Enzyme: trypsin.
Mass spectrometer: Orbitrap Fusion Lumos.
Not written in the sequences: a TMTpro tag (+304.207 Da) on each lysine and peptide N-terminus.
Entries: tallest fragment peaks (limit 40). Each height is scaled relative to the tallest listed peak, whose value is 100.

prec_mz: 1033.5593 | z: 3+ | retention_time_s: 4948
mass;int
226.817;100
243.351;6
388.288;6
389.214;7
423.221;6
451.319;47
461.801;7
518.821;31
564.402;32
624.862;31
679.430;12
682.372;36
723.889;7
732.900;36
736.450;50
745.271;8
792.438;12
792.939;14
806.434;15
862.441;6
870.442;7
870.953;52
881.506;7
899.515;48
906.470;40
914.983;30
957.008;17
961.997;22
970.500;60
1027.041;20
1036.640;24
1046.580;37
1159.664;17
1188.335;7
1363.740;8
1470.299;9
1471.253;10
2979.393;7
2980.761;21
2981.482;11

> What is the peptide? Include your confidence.
NKANPDDTFEAQLFYGDLK [secure, 99%]

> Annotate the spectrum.
389.21 (int(QLF)); 451.32 (y1+); 461.80 (b3++); 518.82 (b4++); 564.40 (y2+); 624.86 (b6++); 679.43 (y3+); 682.37 (b7++); 723.89 (b8-H2O++); 732.90 (b8++); 736.45 (y4+); 806.43 (b9++); 862.44 (b10-NH3++); 870.95 (b10++); 881.51 (y5-H2O+); 899.52 (y5+); 906.47 (b11++); 970.50 (b12++); 1027.04 (b13++); 1036.64 (b4+); 1046.58 (y6+); 1159.66 (y7+); 1363.74 (b7+)

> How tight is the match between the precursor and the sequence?
Calculation gives m/z 1033.5587, hence an error of +0.6 ppm.